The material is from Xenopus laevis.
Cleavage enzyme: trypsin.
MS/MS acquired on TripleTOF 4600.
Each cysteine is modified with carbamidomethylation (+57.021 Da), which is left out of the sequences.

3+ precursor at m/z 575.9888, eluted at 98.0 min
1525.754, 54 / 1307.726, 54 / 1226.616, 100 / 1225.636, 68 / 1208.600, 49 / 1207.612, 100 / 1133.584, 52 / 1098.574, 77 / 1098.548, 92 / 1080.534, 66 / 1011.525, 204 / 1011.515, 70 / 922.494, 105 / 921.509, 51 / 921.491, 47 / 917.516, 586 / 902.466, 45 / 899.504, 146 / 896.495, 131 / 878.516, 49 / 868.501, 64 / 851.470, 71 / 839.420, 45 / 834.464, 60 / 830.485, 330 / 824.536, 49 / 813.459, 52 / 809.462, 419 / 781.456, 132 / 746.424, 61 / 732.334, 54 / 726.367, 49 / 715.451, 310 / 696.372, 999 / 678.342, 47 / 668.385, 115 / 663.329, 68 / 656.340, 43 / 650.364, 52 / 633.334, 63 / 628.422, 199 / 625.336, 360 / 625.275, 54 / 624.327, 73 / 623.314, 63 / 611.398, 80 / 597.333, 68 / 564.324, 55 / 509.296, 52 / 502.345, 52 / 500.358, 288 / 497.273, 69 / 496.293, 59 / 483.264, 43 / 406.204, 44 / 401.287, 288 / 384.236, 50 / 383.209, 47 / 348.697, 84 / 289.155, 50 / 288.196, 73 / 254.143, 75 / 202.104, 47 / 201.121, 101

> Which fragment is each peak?
y3 401.287 | y4 500.358 | y5 628.422 | y6 715.451 | y7 830.485 | y8 917.516 | b3 383.209 | b4 496.293 | b5 625.336 | b6 696.372 | b6^2+ 348.697 | b7 809.462 | b8 896.495 | b9 1011.515 | b10 1098.548 | b11 1226.616 | b12^2+ 663.329 | y5-NH3 611.398 | y7-NH3 813.459 | y8-H2O 899.504 | b10-H2O 1080.534 | b11-H2O 1208.600 | a8 868.501

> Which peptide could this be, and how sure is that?
RPELEALSDSQVLIR - very high, 99%